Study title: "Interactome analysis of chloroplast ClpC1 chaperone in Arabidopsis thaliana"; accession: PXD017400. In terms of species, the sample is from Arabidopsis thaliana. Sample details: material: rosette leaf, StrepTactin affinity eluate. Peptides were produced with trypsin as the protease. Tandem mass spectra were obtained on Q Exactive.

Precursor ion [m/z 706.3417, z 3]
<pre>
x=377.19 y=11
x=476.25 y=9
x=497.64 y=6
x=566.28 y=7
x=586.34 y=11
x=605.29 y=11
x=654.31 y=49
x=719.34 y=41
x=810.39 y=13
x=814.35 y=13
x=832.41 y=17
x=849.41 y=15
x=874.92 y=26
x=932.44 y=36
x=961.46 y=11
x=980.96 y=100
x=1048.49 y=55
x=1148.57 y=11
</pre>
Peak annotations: 476.25 [y4]; 605.29 [y5]; 719.34 [y6]; 832.41 [y7]; 961.46 [y8]; 1048.49 [y9]; 810.39 [y14++]; 874.92 [y15++]; 932.44 [y16++]; 980.96 [y17++]; 654.31 [y17+++]
Suggested sequence: GVPDEQTDKVSEINEVDSR [99%]
Modified residues: none
Error: +5.3 ppm
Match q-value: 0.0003
From protein: NAD kinase 2, chloroplastic (NADK2, Q9C5W3)
Protein positions: 412-430
Measured neutral mass: 2116.003 Da